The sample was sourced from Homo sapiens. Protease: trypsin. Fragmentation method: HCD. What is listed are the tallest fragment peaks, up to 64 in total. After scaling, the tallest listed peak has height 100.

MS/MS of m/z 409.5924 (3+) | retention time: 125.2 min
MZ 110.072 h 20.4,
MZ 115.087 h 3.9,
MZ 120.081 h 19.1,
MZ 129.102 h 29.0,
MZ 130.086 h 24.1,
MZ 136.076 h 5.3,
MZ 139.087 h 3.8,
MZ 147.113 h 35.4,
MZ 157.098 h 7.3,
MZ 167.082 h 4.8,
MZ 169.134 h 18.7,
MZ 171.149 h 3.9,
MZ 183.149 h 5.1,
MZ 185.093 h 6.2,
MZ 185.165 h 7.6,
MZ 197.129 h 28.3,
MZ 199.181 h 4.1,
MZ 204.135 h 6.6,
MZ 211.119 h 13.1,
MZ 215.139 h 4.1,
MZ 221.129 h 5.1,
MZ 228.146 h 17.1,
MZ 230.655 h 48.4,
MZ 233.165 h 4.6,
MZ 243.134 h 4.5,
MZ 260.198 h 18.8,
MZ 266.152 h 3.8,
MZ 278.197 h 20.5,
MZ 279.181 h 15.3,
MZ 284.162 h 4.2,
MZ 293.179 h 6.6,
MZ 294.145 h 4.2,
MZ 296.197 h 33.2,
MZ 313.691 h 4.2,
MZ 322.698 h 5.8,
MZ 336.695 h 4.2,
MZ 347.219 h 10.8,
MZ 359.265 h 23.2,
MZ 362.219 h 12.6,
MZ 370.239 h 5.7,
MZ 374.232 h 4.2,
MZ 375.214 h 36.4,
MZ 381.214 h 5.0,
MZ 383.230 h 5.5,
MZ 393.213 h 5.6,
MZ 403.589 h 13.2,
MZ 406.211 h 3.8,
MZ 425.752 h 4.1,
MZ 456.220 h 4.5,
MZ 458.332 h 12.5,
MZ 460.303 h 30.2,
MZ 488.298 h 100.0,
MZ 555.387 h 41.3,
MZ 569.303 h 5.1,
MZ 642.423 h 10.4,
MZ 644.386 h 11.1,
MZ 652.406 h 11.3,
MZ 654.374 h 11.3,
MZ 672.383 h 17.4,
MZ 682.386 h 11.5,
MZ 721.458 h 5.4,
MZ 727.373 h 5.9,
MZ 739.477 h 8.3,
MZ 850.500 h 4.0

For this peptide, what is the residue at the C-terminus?
It is lysine (K).

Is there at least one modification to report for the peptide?
No, none.

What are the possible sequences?
ARFLPSPVVIK
Confidence in the match: 0.99

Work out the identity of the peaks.
488.298 -> b4+ | 555.387 -> y5+ | 375.214 -> b3+ | 147.113 -> y1+ | 296.197 -> int(PVV) | 460.303 -> a4+ | 129.102 -> y1-H2O+ | 197.129 -> int(PV) | 130.086 -> y1-NH3+ | 359.265 -> y3+ | 278.197 -> y5++ | 120.081 -> F immonium | 260.198 -> y2+ | 169.134 -> int(PV-CO) | 672.383 -> b6+ | 228.146 -> b2+ | 403.589 -> prec-H2O+++ | 211.119 -> b2-NH3+ | 458.332 -> y4+ | 654.374 -> b6-H2O+ | 644.386 -> a6+ | 347.219 -> a3+ | 642.423 -> y6+ | 739.477 -> y7+ | 157.098 -> int(PS-CO) | 293.179 -> b5++ | 185.093 -> int(PS) | 370.239 -> y7++ | 383.230 -> int(SPVV) | 721.458 -> y7-H2O+ | 381.214 -> int(PSPV) | 167.082 -> int(PS-H2O) | 336.695 -> b6++ | 284.162 -> int(SPV) | 425.752 -> b8-H2O++ | 850.500 -> b8-H2O+ | 266.152 -> int(SPV-H2O)

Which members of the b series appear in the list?
b2, b3, b4, b5 and b6.